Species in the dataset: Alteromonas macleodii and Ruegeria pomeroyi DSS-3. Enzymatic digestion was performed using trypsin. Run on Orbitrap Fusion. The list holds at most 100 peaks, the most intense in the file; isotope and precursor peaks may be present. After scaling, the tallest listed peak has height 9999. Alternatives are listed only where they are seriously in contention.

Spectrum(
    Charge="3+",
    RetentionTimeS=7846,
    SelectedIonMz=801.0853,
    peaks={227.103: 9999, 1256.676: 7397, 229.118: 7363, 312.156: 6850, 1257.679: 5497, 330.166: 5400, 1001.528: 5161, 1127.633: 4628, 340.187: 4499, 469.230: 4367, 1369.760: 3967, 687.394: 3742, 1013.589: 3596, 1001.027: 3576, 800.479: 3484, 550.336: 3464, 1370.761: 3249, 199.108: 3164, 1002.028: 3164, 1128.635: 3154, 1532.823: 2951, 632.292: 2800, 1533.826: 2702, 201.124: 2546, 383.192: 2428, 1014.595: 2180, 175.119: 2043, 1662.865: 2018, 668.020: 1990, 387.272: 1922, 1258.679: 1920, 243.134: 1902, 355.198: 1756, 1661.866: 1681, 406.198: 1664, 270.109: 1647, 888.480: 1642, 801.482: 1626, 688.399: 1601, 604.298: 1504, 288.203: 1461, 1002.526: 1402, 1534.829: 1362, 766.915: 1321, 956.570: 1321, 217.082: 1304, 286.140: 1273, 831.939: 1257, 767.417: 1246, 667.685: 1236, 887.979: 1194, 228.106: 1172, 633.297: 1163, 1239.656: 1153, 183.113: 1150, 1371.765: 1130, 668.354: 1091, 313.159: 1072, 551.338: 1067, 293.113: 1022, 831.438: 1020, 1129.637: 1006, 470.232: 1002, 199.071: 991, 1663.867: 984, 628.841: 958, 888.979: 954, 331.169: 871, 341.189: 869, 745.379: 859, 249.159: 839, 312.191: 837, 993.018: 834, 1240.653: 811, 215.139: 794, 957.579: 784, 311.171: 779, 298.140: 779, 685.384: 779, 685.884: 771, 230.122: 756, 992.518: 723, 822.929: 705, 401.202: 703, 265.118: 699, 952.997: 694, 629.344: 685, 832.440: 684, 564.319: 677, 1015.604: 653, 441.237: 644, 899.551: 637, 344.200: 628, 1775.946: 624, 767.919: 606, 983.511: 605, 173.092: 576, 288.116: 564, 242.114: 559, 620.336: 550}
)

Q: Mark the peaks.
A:
175.12 y1 +R
288.20 y2 +L
387.27 y3 +V
550.34 y4 +Y
687.39 y5 +H
344.20 y5^2
899.55 y7 +VL
956.57 y8 +G
1013.59 y9 +G
1127.63 y10 +N
564.32 y10^2
1256.68 y11 +E
628.84 y11^2
1369.76 y12 +I
685.38 y12^2
1532.82 y13 +Y
766.92 y13^2
1661.87 y14 +E
831.44 y14^2
887.98 y15^2 +I
1001.03 y17^2 +PE
229.12 b2 +ID
330.17 b3 +T
401.20 b4 +A
1239.66 y11-NH3
822.93 y14-NH3^2
992.52 y17-NH3^2
312.16 b3-H2O
383.19 b4-H2O
201.12 a2
173.09 TA internal
199.07 DT-H2O internal
199.11 PE-CO internal
215.14 EI-CO internal
217.08 DT internal
227.10 PE internal
243.13 EI internal
265.12 EY-CO internal
293.11 EY internal
298.14 APE internal
340.19 PEI internal
406.20 IEY internal
469.23 PEIE internal
632.29 PEIEY internal
745.38 PEIEYI internal
228.11 PE internal isotope
230.12 b2 isotope
313.16 b3-H2O isotope
331.17 b3 isotope
341.19 PEI internal isotope
470.23 PEIE internal isotope
551.34 y4 isotope
629.34 y11^2 isotope
633.30 PEIEY internal isotope
685.88 y12^2 isotope
688.40 y5 isotope
767.42 y13^2 isotope
767.92 y13^2 2nd isotope
831.94 y14^2 isotope
832.44 y14^2 2nd isotope
888.48 y15^2 isotope
888.98 y15^2 2nd isotope
957.58 y8 isotope
993.02 y17-NH3^2 isotope
1001.53 y17^2 isotope
1002.03 y17^2 2nd isotope
1002.53 y17^2 3rd isotope
1014.60 y9 isotope
1015.60 y9 2nd isotope
1128.64 y10 isotope
1129.64 y10 2nd isotope
1240.65 y11-NH3 isotope
1257.68 y11 isotope
1258.68 y11 2nd isotope
1370.76 y12 isotope
1371.77 y12 2nd isotope
1533.83 y13 isotope
1534.83 y13 2nd isotope
1662.87 y14 isotope
1663.87 y14 2nd isotope

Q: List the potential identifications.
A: IDTAPEIEYIENGGVLHYVLR
P(correct): 0.99

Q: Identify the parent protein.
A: Aconitate hydratase (acnA, Q5LR20, Ruegeria pomeroyi), residues 870 to 890.